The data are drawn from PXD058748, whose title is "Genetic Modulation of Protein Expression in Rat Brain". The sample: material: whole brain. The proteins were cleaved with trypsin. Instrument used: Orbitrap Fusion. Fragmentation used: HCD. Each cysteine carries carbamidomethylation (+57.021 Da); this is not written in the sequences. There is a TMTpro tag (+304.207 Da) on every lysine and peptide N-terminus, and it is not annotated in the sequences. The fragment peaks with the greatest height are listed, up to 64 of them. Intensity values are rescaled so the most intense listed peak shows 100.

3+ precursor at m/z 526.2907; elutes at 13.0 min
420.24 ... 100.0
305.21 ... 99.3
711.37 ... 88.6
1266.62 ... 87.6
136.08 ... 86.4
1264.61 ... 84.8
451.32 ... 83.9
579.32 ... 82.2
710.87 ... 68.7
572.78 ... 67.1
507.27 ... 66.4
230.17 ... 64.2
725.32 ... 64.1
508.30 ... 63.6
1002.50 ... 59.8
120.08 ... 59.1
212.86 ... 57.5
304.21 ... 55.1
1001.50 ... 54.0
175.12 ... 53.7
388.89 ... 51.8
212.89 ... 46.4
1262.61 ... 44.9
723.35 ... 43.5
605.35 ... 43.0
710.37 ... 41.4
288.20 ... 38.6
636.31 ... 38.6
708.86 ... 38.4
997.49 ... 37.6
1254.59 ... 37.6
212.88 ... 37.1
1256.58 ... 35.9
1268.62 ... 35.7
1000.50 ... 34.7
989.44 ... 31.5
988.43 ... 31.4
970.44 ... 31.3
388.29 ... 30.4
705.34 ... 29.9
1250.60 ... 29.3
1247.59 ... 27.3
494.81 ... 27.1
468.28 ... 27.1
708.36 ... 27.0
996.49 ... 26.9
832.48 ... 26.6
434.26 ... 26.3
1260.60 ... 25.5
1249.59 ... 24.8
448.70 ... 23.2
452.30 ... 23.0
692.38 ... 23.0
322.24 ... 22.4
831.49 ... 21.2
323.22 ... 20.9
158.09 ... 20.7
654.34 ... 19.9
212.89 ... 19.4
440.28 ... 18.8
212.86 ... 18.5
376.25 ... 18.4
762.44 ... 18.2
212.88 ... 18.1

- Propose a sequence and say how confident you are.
  1) DSFGSGDRK (98%)

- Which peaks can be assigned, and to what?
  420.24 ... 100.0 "b1"
305.21 ... 99.3 "tag ion"
711.37 ... 88.6 "b4"
1266.62 ... 87.6 "?"
136.08 ... 86.4 "?"
1264.61 ... 84.8 "?"
451.32 ... 83.9 "y1"
579.32 ... 82.2 "y8²⁺"
710.87 ... 68.7 "?"
572.78 ... 67.1 "?"
507.27 ... 66.4 "b2"
230.17 ... 64.2 "?"
725.32 ... 64.1 "?"
508.30 ... 63.6 "?"
1002.50 ... 59.8 "?"
120.08 ... 59.1 "imm. F"
212.86 ... 57.5 "?"
304.21 ... 55.1 "y2²⁺"
1001.50 ... 54.0 "?"
175.12 ... 53.7 "?"
388.89 ... 51.8 "?"
212.89 ... 46.4 "?"
1262.61 ... 44.9 "?"
723.35 ... 43.5 "?"
605.35 ... 43.0 "?"
710.37 ... 41.4 "?"
288.20 ... 38.6 "?"
636.31 ... 38.6 "?"
708.86 ... 38.4 "?"
997.49 ... 37.6 "?"
1254.59 ... 37.6 "?"
212.88 ... 37.1 "?"
1256.58 ... 35.9 "?"
1268.62 ... 35.7 "?"
1000.50 ... 34.7 "?"
989.44 ... 31.5 "?"
988.43 ... 31.4 "?"
970.44 ... 31.3 "b7"
388.29 ... 30.4 "?"
705.34 ... 29.9 "?"
1250.60 ... 29.3 "?"
1247.59 ... 27.3 "?"
494.81 ... 27.1 "?"
468.28 ... 27.1 "?"
708.36 ... 27.0 "?"
996.49 ... 26.9 "?"
832.48 ... 26.6 "?"
434.26 ... 26.3 "?"
1260.60 ... 25.5 "?"
1249.59 ... 24.8 "?"
448.70 ... 23.2 "?"
452.30 ... 23.0 "?"
692.38 ... 23.0 "?"
322.24 ... 22.4 "?"
831.49 ... 21.2 "?"
323.22 ... 20.9 "?"
158.09 ... 20.7 "?"
654.34 ... 19.9 "b3"
212.89 ... 19.4 "?"
440.28 ... 18.8 "?"
212.86 ... 18.5 "?"
376.25 ... 18.4 "?"
762.44 ... 18.2 "y4-NH3"
212.88 ... 18.1 "?"

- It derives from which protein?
  Phospholipid phosphatase-related protein type 4 (Plppr4, Q7TMB7), residues 681 to 689.